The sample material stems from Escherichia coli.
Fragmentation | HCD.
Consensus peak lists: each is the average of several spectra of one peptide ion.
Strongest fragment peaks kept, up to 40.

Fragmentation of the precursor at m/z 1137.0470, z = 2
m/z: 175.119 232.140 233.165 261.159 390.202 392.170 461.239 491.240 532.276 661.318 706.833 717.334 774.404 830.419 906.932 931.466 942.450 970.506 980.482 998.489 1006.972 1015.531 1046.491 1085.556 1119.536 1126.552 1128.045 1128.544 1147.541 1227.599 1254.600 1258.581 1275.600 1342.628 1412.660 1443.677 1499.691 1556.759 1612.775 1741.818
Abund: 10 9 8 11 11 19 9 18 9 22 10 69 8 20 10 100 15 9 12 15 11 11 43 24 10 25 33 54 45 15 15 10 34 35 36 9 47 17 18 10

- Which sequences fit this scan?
  1. IFEAAELSHQTN(+0.98)TLPEVC(+57.02)GR, very strong

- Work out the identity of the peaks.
  y(1) 175.119
y(2) 232.140
a(2) 233.165
b(2) 261.159
b(3) 390.202
y(3) 392.170
b(4) 461.239
y(4) 491.240
b(5) 532.276
b(6) 661.318
y(12)(2+) 706.833
y(6) 717.334
b(7) 774.404
y(7) 830.419
y(16)(2+) 906.932
y(8) 931.466
y(17)(2+) 942.450
a(9) 970.506
b(9)-18 980.482
b(9) 998.489
y(18)(2+) 1006.972
y(9) 1046.491
b(10) 1126.552
precursor-18(2+) 1128.045
precursor-18(2+) iso1 1128.544
y(10) 1147.541
b(11) 1227.599
y(11)-17 1258.581
y(11) 1275.600
b(12) 1342.628
y(12) 1412.660
b(13) 1443.677
y(13) 1499.691
b(14) 1556.759
y(14) 1612.775
y(15) 1741.818